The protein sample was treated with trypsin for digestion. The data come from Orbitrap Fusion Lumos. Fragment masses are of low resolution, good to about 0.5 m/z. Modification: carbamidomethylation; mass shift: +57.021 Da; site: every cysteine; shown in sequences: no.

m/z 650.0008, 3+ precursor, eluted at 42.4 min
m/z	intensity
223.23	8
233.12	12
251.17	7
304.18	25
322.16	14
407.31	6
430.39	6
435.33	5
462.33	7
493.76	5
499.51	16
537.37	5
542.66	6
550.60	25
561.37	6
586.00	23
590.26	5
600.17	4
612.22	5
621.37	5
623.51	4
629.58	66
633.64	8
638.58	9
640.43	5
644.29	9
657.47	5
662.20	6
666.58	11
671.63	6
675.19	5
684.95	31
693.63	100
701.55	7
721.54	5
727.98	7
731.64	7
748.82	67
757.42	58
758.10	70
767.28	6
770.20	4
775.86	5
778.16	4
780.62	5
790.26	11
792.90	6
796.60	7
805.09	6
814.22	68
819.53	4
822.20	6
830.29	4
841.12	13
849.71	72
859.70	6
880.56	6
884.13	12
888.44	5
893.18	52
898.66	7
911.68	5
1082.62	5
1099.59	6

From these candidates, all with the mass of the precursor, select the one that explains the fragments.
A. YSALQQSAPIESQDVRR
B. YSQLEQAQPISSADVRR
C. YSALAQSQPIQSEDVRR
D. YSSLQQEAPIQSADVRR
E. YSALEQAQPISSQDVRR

A, sequence YSALQQSAPIESQDVRR. Counting the matched b and y ions gives 14 for A, 7 for B, 12 for C, 6 for D and 8 for E.

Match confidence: 99%
Fragment assignments:
- 430.39: y3+
- 1099.59: y9+
- 550.60: y9++
- 629.58: y11++
- 693.63: y12++
- 757.42: y13++
- 814.22: y14++
- 849.71: y15++
- 893.18: y16++
- 251.17: b2+
- 322.16: b3+
- 435.33: b4+
- 638.58: b12++
- 499.51: y13-H2O+++
- 884.13: y16-H2O++
- 233.12: b2-H2O+
- 304.18: b3-H2O+
- 223.23: a2+
- 586.00: y10++ or b11-H2O++
- 644.29: prec-H2O+++